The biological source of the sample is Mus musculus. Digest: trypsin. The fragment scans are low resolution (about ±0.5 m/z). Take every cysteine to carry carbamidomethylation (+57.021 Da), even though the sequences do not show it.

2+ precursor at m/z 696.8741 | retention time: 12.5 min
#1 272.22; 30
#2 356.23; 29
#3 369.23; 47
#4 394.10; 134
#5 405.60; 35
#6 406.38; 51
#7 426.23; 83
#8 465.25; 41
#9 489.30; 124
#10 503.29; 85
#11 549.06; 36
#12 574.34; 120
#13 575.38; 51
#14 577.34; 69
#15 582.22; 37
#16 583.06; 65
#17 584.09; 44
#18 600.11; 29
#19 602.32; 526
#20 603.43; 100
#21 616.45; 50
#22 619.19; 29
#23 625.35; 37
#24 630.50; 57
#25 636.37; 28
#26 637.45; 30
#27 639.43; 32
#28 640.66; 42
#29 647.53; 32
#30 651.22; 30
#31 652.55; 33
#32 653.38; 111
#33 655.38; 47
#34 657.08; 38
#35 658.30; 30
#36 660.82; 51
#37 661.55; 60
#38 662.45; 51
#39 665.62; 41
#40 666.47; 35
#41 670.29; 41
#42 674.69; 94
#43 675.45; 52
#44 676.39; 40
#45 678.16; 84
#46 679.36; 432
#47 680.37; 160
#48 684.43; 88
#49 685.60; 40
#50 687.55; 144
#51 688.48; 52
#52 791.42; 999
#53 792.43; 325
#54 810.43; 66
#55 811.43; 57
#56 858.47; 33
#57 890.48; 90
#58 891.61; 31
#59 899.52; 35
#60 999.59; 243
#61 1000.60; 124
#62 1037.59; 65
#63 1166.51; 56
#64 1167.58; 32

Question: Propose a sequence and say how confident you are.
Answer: IIEFVPTKAPYD - very high, 99%

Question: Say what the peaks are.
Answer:
y3	394.10
y4	465.25
y7	791.42
y8	890.48
y9	1037.59
y10	1166.51
b3	356.23
b4	503.29
b5	602.32
b9	999.59
a5	574.34
b5 iso1	603.43
y7 iso1	792.43
y8 iso1	891.61
b9 iso1	1000.60
y10 iso1	1167.58

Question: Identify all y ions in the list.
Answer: y3, y4, y7, y8, y9 and y10.

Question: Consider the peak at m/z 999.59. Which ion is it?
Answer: Assignment for m/z 999.59: b9, i.e. the first 9 residues (IIEFVPTKA), charge 1+.